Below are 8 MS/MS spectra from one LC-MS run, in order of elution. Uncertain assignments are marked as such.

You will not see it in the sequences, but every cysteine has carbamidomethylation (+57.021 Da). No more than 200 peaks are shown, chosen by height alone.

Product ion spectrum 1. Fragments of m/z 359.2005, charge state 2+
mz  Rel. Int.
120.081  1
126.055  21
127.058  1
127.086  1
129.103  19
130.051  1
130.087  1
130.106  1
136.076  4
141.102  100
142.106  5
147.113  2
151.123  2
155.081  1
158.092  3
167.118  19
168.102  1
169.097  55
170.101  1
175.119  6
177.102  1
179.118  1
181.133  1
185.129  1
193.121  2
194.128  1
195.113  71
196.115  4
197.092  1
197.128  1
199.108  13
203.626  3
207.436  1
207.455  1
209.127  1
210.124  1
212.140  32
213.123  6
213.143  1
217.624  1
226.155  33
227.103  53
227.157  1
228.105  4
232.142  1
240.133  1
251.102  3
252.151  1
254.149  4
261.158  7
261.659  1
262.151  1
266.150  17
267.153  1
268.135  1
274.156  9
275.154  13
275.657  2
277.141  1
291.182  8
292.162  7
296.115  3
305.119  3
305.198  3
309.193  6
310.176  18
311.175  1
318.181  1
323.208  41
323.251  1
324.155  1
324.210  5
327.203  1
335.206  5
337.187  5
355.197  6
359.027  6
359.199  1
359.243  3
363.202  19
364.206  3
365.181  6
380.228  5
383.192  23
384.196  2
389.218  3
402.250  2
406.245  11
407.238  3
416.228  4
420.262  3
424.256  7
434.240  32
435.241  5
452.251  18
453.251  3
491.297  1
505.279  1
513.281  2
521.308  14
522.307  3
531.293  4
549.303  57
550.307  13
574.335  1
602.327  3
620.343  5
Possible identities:
- PAPASFK [high, 98%]
PTMs: none; Elemental formula: C34H52N8O9; Mass error: +1.0 ppm; Backbone bonds with an ion: 5 of 6
Ion assignments:
120.081	immonium F
129.103	y1-H2O
130.087	y1-NH3
130.106	y1-H2O+i
141.102	a2
142.106	a2+i
147.113	y1
169.097	b2
170.101	b2+i
217.624	y4-H2O²⁺
240.133	internal APA
266.150	b3
267.153	b3+i
275.154	y5²⁺
275.657	y5²⁺+i
309.193	a4
337.187	b4
359.199	parent²⁺
363.202	y3-H2O
364.206	y3-H2O+i
434.240	y4-H2O
435.241	y4-H2O+i
452.251	y4
453.251	y4+i
531.293	y5-H2O
549.303	y5
550.307	y5+i
602.327	y6-H2O
620.343	y6

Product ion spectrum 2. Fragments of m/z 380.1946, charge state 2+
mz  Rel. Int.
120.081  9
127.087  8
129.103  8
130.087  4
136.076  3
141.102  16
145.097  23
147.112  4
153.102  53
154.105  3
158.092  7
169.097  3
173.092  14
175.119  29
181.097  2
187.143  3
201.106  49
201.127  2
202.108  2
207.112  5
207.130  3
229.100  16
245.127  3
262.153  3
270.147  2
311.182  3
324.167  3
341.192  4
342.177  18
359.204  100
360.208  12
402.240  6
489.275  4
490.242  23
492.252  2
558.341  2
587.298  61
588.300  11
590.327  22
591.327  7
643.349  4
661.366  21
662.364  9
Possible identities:
- ATPMPSR [high, 99%]
PTMs: none; Elemental formula: C31H54N10O10S; Mass error: +0.2 ppm; Backbone bonds with an ion: 5 of 6
Ion assignments:
145.097	a2
158.092	y1-NH3
173.092	b2
175.119	y1
201.106	internal PM-CO
202.108	internal PM-CO+i
229.100	internal PM
245.127	y2-NH3
262.153	y2
270.147	b3
341.192	y3-H2O
342.177	y3-NH3
359.204	y3
360.208	y3+i
490.242	y4
587.298	y5
588.300	y5+i

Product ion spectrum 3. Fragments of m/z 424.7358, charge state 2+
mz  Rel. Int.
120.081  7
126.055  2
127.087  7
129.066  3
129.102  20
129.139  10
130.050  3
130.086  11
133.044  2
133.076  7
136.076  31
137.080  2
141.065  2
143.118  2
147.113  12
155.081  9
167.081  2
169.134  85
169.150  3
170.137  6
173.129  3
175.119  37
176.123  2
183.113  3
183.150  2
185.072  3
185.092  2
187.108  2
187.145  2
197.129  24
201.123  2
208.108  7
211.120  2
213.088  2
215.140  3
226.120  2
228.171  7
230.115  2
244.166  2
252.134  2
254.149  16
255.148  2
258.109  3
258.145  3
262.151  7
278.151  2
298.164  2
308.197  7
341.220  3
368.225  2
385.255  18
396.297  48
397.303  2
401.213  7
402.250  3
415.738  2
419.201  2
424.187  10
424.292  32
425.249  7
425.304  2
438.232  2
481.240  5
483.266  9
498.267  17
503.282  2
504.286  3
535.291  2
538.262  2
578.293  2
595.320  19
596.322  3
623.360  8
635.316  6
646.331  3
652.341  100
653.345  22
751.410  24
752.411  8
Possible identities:
- PVGPPPER [high, 99%]
PTMs: none; Elemental formula: C38H61N11O11; Mass error: +2.2 ppm; Backbone bonds with an ion: 6 of 7
Ion assignments:
127.087	internal GP-CO
155.081	internal GP
169.134	a2
170.137	a2+i
175.119	y1
176.123	y1+i
197.129	b2
252.134	internal GPP
254.149	b3
298.164	y5²⁺
401.213	y3
481.240	y4-NH3
498.267	y4
578.293	y5-NH3
595.320	y5
596.322	y5+i
635.316	y6-NH3
652.341	y6
653.345	y6+i
751.410	y7
752.411	y7+i

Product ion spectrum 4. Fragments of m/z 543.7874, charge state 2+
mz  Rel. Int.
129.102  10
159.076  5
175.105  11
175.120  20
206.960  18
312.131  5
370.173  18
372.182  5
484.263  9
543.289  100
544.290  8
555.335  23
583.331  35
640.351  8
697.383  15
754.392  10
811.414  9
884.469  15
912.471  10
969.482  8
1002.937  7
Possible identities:
- RGGGVGVGGGGTGV [high, 99%]
PTMs: none; Elemental formula: C43H75N17O16; Mass error: +2.3 ppm; Backbone bonds with an ion: 8 of 13
Ion assignments:
159.076	internal GT
175.105	y2
372.182	y5-H2O
484.263	b6
555.335	a7
583.331	b7
640.351	b8
697.383	b9
754.392	b10
811.414	b11
884.469	a12
912.471	b12
969.482	b13

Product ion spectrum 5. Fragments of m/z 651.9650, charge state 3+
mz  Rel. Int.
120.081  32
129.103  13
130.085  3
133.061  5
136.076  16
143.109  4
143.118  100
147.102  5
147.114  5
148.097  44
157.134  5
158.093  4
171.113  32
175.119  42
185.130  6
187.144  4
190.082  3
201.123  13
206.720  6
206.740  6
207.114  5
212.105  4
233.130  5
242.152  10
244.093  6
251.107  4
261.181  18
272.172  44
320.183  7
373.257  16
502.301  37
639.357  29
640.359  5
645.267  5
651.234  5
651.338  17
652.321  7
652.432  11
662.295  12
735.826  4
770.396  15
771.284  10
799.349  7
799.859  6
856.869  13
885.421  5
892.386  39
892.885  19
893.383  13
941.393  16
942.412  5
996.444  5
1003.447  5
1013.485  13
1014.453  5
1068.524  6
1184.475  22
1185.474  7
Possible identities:
- AVADQVYGDQDMHEVVR with a sodium ion in place of a proton (+21.982 Da); the site is not settled [fairly high, 90%]
Ion assignments:
136.076	immonium Y
143.118	a2
158.093	y1-NH3
171.113	b2
175.119	y1
242.152	b3
244.093	internal DQ
320.183	y5²⁺
373.257	y3
502.301	y4
639.357	y5
640.359	y5+i
770.396	y6
799.349	y13²⁺
856.869	y14²⁺
885.421	y7
892.386	y15²⁺
892.885	y15²⁺+i
893.383	y15²⁺+2i
941.393	b9
1013.485	y8
1184.475	b11
1185.474	b11+i

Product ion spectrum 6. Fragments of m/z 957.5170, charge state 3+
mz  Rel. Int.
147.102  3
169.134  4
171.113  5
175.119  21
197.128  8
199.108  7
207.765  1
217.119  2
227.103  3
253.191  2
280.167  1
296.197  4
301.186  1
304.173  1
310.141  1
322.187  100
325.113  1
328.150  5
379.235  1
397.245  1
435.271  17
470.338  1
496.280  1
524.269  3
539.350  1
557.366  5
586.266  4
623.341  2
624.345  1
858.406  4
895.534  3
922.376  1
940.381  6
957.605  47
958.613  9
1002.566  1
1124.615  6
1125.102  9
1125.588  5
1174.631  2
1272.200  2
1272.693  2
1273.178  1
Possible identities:
- TPEPVVPTAPELRPSTSTDRPVTPKPT [low, 60%]
Ion assignments:
171.113	a2
199.108	b2
217.119	y2
310.141	b3-H2O
328.150	b3
496.280	a5
524.269	b5
623.341	b6
624.345	b6+i
895.534	y8
1124.615	y21²⁺
1272.200	y24²⁺
1272.693	y24²⁺+i

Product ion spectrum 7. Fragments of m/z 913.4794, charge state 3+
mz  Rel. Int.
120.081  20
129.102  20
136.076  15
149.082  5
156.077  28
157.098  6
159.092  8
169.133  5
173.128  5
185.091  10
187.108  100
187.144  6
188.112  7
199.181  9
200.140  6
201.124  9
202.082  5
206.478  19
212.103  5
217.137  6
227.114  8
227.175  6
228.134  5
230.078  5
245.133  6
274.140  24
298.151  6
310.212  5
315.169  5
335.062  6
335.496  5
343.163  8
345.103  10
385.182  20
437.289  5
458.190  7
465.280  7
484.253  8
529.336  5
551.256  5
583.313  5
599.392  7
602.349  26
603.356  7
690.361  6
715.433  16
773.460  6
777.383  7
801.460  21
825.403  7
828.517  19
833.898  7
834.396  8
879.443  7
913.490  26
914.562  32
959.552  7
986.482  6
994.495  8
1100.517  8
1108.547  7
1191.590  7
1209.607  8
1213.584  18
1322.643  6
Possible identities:
- IITHPNFNGNTLDNDIMLIKLSSPA [high, 99%]
PTMs: none; Elemental formula: C121H196N32O38S; Mass error: +2.0 ppm; Backbone bonds with an ion: 12 of 24
Ion assignments:
120.081	immonium F
157.098	internal SP-CO
173.128	internal LS-CO
185.091	internal SP
187.108	y2
188.112	y2+i
199.181	a2
201.124	internal LS
202.082	internal DN-CO
212.103	internal PN
217.137	internal IM-CO
227.175	b2
230.078	internal DN
245.133	internal IM
274.140	y3
310.212	b3-H2O
343.163	y4-H2O
345.103	internal DND
437.289	a4
458.190	internal LDND
465.280	b4
602.349	y6
603.356	y6+i
715.433	y7
828.517	y8
833.898	b15²⁺
834.396	b15²⁺+i
959.552	y9
994.495	b9
1108.547	b10
1191.590	b11-H2O
1209.607	b11

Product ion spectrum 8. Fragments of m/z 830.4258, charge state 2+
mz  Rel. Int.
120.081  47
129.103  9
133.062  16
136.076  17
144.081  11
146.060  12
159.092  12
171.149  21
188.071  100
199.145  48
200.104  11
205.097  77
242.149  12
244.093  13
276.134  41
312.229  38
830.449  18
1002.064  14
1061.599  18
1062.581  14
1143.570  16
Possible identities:
- VVLLSQEMDAGLQAW [fairly high, 90%]
PTMs: none; Elemental formula: C74H118N18O23S; Mass error: +2.0 ppm; Backbone bonds with an ion: 5 of 14
Ion assignments:
159.092	immonium W
171.149	a2
199.145	b2
200.104	internal QA
205.097	y1
242.149	internal LQ
244.093	internal DAG
276.134	y2
312.229	b3
1143.570	b11

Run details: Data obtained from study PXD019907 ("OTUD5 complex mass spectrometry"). The biological material was derived from Homo sapiens. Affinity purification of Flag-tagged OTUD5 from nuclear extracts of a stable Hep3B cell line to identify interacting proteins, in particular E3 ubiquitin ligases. The protease used was trypsin. Fragment spectra were generated by HCD and measured on Q Exactive HF.